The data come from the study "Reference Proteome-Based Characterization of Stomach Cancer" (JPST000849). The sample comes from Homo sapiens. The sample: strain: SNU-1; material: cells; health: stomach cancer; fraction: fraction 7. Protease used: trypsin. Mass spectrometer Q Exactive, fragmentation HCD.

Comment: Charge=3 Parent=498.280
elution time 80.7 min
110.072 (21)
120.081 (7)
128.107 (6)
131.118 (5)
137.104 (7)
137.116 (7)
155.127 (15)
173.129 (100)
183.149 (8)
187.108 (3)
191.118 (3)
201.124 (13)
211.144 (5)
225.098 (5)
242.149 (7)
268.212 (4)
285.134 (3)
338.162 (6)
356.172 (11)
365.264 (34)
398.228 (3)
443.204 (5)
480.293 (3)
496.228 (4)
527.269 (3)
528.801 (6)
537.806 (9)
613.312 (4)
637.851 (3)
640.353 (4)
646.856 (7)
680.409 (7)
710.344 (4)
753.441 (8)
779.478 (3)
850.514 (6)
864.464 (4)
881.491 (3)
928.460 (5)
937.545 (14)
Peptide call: SIAFHSAVSLDPIK[+8.0142] (confidence 99%)
Calculated mass: 1491.8177 Da
Intensity explained: 81%
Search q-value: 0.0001
Protein: Serine-threonine kinase receptor-associated protein (STRAP, Q9Y3F4)
Protein's organism: Homo sapiens
Residues whose order the peaks leave open: S1-I2, A3-F4, S9-L10
Matched peaks: imm(H) = 110.07 | imm(F) = 120.08 | y1-H2O = 137.12 | y1 = 155.13 | a2 = 173.13 | internal PI-CO = 183.15 | internal VS = 187.11 | b2 = 201.12 | internal PI = 211.14 | internal HS = 225.10 | y2 = 268.21 | internal FH = 285.13 | internal AFH = 356.17 | y3 = 365.26 | internal AFHS = 443.20 | y4 = 480.29 | y10-H2O²⁺ = 528.80 | y10²⁺ = 537.81 | b12²⁺ = 613.31 | y12-H2O²⁺ = 637.85 | y12²⁺ = 646.86 | y6 = 680.41 | y7 = 779.48 | y8 = 850.51 | y9 = 937.55